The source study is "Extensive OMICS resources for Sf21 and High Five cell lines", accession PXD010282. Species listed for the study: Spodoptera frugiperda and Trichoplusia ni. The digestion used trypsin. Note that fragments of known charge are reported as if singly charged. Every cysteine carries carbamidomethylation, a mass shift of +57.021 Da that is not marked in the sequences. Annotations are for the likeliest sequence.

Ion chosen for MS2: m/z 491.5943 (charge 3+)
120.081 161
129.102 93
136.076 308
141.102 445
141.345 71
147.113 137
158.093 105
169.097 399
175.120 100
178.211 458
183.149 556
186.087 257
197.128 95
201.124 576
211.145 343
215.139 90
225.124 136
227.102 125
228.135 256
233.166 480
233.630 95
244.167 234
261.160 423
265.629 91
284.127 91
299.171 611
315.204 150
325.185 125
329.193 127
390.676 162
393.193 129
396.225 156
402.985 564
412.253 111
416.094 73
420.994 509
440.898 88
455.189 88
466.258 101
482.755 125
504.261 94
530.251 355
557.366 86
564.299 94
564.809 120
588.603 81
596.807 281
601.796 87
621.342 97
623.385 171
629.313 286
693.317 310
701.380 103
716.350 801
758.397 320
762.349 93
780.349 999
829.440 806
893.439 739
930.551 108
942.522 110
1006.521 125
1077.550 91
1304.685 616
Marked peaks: 136.076 [imm. Y], 141.102 [a2], 158.093 [y1-NH3], 169.097 [b2], 175.120 [y1], 233.630 [y4-CH4SO²⁺], 265.629 [y4²⁺], 299.171 [LNA internal], 325.185 [PLN internal], 329.193 [y3-CH4SO], 390.676 [y6²⁺], 393.193 [y3], 396.225 [b4], 530.251 [y4], 629.313 [y5-CH4SO], 693.317 [y5], 701.380 [y12²⁺], 716.350 [y6-CH4SO], 762.349 [y6-H2O], 780.349 [y6], 829.440 [y7-CH4SO], 893.439 [y7], 942.522 [y8-CH4SO], 1006.521 [y8], 1077.550 [y9], 1304.685 [y11]
Hits:
#1 APLNALLSYHM(ox)AR: very strong, 99%
Modified residues: oxidation on M11; Formula: C65H105N19O18S; Mass error: +0.3 ppm; Share of listed intensity explained: 51%; Backbone bonds with an ion: 10 of 12; Observed mass: 1471.761 Da